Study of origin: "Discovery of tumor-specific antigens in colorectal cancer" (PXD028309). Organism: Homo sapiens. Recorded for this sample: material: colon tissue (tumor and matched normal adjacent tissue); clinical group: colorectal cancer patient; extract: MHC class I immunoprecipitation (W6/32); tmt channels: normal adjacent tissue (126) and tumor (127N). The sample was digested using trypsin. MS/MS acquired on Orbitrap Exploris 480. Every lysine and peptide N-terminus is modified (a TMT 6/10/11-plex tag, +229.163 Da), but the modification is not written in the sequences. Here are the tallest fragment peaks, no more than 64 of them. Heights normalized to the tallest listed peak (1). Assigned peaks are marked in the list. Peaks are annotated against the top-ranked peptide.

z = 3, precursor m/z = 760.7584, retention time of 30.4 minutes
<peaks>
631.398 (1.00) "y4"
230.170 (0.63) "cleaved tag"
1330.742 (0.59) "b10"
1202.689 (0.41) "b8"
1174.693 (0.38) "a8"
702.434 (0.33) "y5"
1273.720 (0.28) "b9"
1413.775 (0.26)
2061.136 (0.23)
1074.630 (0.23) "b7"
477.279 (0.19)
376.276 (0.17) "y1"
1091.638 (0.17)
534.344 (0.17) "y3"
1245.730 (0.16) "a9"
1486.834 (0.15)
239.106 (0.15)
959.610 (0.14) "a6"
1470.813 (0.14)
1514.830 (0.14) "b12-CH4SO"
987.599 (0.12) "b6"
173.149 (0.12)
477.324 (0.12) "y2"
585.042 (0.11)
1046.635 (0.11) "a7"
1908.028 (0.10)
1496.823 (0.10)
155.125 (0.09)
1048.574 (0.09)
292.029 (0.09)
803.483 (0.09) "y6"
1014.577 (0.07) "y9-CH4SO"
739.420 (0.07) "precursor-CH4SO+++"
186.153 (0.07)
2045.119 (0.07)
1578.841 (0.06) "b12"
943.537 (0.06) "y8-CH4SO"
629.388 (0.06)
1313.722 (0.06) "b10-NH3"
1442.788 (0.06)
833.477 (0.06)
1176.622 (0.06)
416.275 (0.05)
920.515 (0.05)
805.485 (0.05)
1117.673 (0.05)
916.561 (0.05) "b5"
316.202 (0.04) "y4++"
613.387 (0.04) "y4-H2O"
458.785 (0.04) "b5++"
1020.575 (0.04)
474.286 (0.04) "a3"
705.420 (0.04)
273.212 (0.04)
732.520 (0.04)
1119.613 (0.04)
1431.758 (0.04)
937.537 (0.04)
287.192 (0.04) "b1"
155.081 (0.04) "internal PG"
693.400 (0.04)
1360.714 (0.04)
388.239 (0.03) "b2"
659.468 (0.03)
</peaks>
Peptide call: GTNKGASQAGM[Oxidation]TAPGTK
Posterior probability: 99%
Mods: oxidation on M11
Chemical formula: C87[13C]12H169N24[15N]3O31S
Calculated monoisotopic mass: 2279.2512 Da
Explained intensity: 66%
Bonds covered: 14 of 16
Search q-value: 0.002
Species: Homo sapiens
Specificity: one end was not made by the enzyme